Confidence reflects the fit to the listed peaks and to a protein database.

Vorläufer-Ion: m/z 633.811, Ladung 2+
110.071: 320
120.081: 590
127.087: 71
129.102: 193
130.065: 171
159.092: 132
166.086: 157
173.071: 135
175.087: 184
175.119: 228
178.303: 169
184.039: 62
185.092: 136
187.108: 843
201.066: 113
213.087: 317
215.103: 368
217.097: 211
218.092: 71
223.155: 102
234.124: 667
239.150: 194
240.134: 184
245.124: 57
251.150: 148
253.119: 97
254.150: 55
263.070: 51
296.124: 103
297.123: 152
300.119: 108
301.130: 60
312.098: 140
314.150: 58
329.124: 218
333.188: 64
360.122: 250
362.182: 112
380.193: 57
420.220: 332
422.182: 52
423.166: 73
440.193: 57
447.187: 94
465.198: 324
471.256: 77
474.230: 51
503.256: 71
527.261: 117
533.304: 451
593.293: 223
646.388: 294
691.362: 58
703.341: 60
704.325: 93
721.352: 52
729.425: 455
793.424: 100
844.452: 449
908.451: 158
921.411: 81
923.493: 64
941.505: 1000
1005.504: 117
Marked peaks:
- y1 +R, 175.119
- y3 +AS, 333.188
- y4 +S, 420.220
- y5 +L, 533.304
- y6 +I, 646.388
- y7 +M[+15.9949], 793.424
- y8 +D, 908.451
- y9 +P, 1005.504
- y9^2+, 503.256
- y2-NH3, 245.124
- y7-CH4SO, 729.425
- y8-CH4SO, 844.452
- y9-CH4SO, 941.505
- y9-CH4SO^2+, 471.256
- a2, 234.124
- int(PDM[+15.9949]), 360.122
- imm(F), 120.081
Potential peptides:
- NFPDM[+15.9949]ILSASR (very high)
Theoretical neutral mass: 1265.6074 Da; Matched intensity: 44%; Protein: Small ribosomal subunit protein RACK1 (O3P69_009504, A0A068CA57); Taxon: Scylla paramamosain

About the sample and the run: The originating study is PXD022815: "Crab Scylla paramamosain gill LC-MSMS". This sample is of Scylla paramamosain origin. Proteins were cut into peptides with trypsin. Instrument and fragmentation method: Orbitrap Fusion Lumos, HCD.